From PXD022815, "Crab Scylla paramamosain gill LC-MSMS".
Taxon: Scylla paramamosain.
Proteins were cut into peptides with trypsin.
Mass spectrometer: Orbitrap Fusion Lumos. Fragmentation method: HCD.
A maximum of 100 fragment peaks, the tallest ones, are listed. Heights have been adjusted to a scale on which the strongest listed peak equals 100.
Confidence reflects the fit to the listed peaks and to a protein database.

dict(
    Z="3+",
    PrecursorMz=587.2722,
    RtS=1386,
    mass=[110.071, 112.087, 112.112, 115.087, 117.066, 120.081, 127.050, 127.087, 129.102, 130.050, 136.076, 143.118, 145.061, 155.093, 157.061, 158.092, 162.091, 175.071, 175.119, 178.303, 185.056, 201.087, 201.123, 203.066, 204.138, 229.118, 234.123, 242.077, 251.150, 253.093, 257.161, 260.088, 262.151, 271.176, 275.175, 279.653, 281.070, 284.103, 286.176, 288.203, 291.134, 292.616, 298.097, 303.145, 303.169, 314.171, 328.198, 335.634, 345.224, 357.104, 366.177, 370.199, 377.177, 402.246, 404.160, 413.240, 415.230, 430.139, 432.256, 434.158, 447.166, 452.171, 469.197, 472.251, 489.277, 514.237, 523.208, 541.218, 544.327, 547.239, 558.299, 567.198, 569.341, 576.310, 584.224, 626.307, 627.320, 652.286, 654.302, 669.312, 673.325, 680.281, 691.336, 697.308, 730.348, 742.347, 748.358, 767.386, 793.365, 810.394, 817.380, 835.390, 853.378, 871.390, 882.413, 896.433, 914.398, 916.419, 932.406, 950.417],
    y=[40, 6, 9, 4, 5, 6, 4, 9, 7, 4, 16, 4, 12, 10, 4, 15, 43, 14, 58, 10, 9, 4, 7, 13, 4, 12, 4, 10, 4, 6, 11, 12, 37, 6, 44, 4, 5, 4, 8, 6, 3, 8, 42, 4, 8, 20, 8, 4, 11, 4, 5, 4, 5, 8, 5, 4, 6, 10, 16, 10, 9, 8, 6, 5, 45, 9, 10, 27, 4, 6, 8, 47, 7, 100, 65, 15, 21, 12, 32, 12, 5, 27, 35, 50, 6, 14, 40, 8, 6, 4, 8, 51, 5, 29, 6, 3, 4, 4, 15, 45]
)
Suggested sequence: HC[+57.0215]K[+43.0058]DLLDSGDSGSGLR 90%
PTMs: carbamidomethylation on C2 and carbamylation on K3; Elemental formula: C69H114N24O28S; Mass error: -0.4 ppm; Matched intensity: 62%; Bonds covered: 14 of 15; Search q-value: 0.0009; Neutral mass: 1758.795 Da; Order not fixed by the main ion series: H1-C2
Fragment ions:
| m/z | ion |
|---|---|
| 110.071 | immonium H |
| 112.087 | immonium R-NH3 |
| 117.066 | int. SG-CO |
| 127.050 | int. SG-H2O |
| 145.061 | int. SG |
| 158.092 | y1-NH3 |
| 175.071 | int. DS-CO |
| 175.119 | y1 |
| 185.056 | int. DS-H2O |
| 201.123 | int. DL-CO |
| 203.066 | int. DS |
| 229.118 | int. DL |
| 242.077 | int. DSG-H2O |
| 260.088 | int. DSG |
| 271.176 | y2-NH3 |
| 279.653 | y6-H2O²⁺ |
| 284.103 | b4-NH3²⁺ |
| 288.203 | y2 |
| 292.616 | b4²⁺ |
| 298.097 | b2 |
| 328.198 | y3-NH3 |
| 345.224 | y3 |
| 415.230 | y4-NH3 |
| 432.256 | y4 |
| 447.166 | int. C[+57.0215]K[+43.0058]D |
| 452.171 | b3-NH3 |
| 469.197 | b3 |
| 472.251 | y5-NH3 |
| 489.277 | y5 |
| 558.299 | y6-H2O |
| 567.198 | b4-NH3 |
| 576.310 | y6 |
| 584.224 | b4 |
| 669.312 | a5 |
| 673.325 | y7-H2O |
| 680.281 | b5-NH3 |
| 691.336 | y7 |
| 697.308 | b5 |
| 730.348 | y8-H2O |
| 748.358 | y8 |
| 793.365 | b6-NH3 |
| 810.394 | b6 |
| 817.380 | y9-H2O |
| 835.390 | y9 |
| 932.406 | y10-H2O |
| 950.417 | y10 |